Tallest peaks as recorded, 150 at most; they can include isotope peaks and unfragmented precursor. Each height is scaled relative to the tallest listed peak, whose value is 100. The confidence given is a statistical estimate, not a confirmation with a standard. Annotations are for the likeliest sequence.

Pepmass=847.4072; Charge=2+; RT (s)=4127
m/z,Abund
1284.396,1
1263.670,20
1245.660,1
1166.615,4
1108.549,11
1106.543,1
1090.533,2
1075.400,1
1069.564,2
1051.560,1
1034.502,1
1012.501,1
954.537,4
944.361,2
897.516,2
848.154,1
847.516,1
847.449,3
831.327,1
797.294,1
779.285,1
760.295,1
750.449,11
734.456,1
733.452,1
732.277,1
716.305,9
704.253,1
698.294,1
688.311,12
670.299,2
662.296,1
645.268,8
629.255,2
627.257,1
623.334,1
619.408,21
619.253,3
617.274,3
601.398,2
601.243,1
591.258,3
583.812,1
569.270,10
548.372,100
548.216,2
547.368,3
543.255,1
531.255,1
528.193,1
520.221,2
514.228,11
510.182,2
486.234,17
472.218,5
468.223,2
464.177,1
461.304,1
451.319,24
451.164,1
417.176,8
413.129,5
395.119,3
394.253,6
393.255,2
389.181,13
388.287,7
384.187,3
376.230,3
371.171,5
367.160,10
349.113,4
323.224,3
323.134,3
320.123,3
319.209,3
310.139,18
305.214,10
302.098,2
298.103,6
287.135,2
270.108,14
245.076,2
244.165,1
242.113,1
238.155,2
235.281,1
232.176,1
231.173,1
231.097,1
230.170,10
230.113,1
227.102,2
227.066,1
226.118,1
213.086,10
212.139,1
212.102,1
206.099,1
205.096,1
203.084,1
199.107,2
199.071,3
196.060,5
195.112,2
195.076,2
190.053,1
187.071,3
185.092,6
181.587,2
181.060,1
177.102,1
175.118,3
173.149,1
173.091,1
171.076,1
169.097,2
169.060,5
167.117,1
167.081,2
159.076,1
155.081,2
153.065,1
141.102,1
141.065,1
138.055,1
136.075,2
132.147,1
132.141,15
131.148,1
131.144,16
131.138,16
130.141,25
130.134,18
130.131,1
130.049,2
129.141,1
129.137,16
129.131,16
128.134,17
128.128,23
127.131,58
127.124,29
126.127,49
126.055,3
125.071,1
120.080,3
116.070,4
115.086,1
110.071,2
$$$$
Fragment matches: 451.319 = y1 +K[TMTpro]; 548.372 = y2 +P; 619.408 = y3 +A; 750.449 = y4 +M; 897.516 = y5 +F; 954.537 = y6 +G; 1069.564 = y7 +D; 1166.615 = y8 +P; 583.812 = y8^2; 1263.670 = y9 +P; 187.071 = b2 +EG; 528.193 = b5 +EDP; 797.294 = b8 +PDG; 944.361 = b9 +F; 1075.400 = b10 +M; 601.398 = y3-H2O; 1051.560 = y7-H2O; 1245.660 = y9-H2O; 623.334 = y9-H2O^2; 169.060 = b2-H2O; 298.103 = b3-H2O; 413.129 = b4-H2O; 510.182 = b5-H2O; 779.285 = b8-H2O; 159.076 = a2; 141.102 = AP-CO internal; 167.117 = PP-CO internal; 169.097 = AP internal; 177.102 = GF-CO internal; 185.092 = DP-CO internal; 195.112 = PP internal; 203.084 = MA internal; 205.096 = GF internal; 213.086 = DP internal; 227.066 = ED-H2O internal; 245.076 = ED internal; 270.108 = PDG internal; 302.098 = GED internal; 310.139 = DPP internal; 320.123 = DGF internal; 367.160 = PPDG internal; 417.176 = PDGF internal; 451.164 = DGFM internal; 514.228 = PPDGF internal; 548.216 = PDGFM internal; 619.253 = PDGFMA internal; 645.268 = PPDGFM internal; 120.080 = F immonium; 305.214 = whole tag; 126.127 = tag reporter; 127.124 = tag reporter; 127.131 = tag reporter; 128.128 = tag reporter; 128.134 = tag reporter; 129.131 = tag reporter; 129.137 = tag reporter; 129.141 = tag reporter; 130.131 = tag reporter; 130.134 = tag reporter; 130.141 = tag reporter; 131.138 = tag reporter; 131.144 = tag reporter; 131.148 = tag reporter; 132.141 = tag reporter; 132.147 = tag reporter
Best match: EGEDPPDGFMAPK[TMTpro], probability 0.99
Modified residues: a TMTpro tag on K13; Intensity explained: 74%; Order not fixed by the main ion series: E1-G2, E3-D4

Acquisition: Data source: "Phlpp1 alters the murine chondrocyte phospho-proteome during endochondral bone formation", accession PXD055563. Species of origin: Mus musculus. Conditions of this sample: material: chondrocytes; extract: total protein (unenriched); fraction: 11. The protease used was trypsin. These spectra were measured on Orbitrap Fusion Lumos.